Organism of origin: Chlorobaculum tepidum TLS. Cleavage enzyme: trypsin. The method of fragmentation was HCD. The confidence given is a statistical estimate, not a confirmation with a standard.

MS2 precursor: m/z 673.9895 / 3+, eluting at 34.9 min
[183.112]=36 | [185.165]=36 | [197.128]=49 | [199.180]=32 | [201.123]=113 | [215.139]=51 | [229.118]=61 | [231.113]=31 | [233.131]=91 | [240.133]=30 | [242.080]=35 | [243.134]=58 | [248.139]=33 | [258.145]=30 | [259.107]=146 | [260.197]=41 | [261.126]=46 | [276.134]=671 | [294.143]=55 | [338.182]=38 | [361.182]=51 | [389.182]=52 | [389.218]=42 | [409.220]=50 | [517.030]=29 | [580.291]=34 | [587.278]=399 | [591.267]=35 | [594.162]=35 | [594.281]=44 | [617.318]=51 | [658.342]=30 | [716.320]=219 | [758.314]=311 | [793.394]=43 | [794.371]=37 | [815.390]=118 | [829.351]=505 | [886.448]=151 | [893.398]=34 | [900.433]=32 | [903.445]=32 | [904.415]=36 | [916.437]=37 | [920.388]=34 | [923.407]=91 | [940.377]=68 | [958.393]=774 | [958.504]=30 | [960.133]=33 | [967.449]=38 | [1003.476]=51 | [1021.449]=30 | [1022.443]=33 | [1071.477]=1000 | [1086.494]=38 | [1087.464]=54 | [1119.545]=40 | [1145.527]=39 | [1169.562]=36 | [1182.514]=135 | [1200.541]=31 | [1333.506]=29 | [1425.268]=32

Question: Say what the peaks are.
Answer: b2-H2O = 183.112, b2 = 201.123, y5++ = 294.143, y3 = 361.182, y5 = 587.278, b11-H2O++ = 594.281, b6 = 658.342, y6 = 716.320, y7 = 815.390, b8 = 886.448, y8 = 916.437, y9 = 1003.476

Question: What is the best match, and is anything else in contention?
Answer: SIEKAEIDMSTVEPEGER - high

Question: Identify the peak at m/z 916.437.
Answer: The ion at m/z 916.437 is y8, corresponding to the last 8 residues (TVEPEGER), charge 1+.